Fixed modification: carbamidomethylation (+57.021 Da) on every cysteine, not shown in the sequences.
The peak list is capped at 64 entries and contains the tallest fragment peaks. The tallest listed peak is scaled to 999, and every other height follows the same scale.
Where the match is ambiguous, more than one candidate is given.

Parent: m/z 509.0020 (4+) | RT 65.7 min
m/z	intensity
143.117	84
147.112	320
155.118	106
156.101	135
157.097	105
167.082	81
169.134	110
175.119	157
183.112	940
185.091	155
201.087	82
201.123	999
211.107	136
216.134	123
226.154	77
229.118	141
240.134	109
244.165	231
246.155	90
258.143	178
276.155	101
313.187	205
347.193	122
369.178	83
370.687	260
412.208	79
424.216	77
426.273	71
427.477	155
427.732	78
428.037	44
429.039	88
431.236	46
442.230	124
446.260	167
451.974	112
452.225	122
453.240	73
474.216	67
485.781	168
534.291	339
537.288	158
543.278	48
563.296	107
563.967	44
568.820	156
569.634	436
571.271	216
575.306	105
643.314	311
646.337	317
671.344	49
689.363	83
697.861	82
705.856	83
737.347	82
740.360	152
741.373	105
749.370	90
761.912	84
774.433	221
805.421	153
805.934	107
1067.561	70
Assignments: 147.112 y1; 276.155 y2; 347.193 y3; 446.260 y4; 575.306 y5; 646.337 y6; 774.433 y7; 485.781 y9++; 412.208 y11+++; 451.974 y16++++; 229.118 b2; 258.143 y2-H2O; 568.820 y11-H3PO4++; 697.861 y13-H3PO4++; 761.912 y14-H3PO4++; 805.421 y15-H3PO4++; 211.107 b2-H2O; 201.123 a2; 313.187 internal-PSK; 442.230 internal-PSKE; 474.216 internal-SKEE; 571.271 internal-PSKEE; 452.225 y16++++ M+1
Suggested sequence: EVPSKEEPS[Phospho]PVKAEVAEK
Confidence in the match: high
Monoisotopic mass: 2031.9766 Da; Precursor mass error: +1.1 ppm; Share of listed intensity explained: 43%; Bond coverage: 10 of 17; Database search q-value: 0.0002; Residues the ladder does not order: E1-V2, P3-E7, P8-S9, P10-V11

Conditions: Species listed for the study: Macaca mulatta and Rattus norvegicus. Experimental condition: material: dorsolateral prefrontal cortex; time: 15.5 years of age; age group: young; extract: heat-stable fraction, TiO2 phosphopeptide enrichment. Digested with trypsin. Measured on Q Exactive.